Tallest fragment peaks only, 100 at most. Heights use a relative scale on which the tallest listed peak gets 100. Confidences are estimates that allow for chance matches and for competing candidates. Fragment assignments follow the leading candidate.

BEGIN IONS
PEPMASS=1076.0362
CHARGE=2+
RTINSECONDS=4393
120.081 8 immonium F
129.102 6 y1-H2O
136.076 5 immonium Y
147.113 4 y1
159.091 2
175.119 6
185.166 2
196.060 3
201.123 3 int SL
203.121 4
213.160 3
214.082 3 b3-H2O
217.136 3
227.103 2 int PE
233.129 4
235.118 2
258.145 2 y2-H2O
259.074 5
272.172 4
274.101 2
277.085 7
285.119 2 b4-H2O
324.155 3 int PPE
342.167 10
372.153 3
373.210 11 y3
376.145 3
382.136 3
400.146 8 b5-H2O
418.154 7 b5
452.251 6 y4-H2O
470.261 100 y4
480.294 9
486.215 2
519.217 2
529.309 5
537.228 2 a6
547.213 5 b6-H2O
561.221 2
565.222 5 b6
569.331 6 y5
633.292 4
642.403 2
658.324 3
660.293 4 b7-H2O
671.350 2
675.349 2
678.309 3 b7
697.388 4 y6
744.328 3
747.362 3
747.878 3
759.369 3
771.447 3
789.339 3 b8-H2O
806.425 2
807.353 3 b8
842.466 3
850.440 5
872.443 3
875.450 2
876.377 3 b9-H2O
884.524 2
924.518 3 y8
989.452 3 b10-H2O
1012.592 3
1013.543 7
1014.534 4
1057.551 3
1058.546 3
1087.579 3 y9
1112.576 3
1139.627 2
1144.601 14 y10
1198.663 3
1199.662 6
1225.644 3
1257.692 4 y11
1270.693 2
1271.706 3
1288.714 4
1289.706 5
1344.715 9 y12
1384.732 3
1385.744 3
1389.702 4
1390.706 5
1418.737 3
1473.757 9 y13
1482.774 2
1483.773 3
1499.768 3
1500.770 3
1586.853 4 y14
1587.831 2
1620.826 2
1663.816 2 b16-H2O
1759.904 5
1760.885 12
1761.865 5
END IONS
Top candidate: SGSADFLESLGYNIQVPPEK
Match confidence: high
Monoisotopic mass: 2150.0532 Da | Precursor mass error: +2.2 ppm | Share of listed intensity explained: 52% | Bonds covered: 13 of 19 | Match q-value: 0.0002 | Precursor neutral mass: 2150.058 Da

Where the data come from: The digesting enzyme was trypsin. Fragment spectra were generated by HCD and measured on Orbitrap Exploris 480.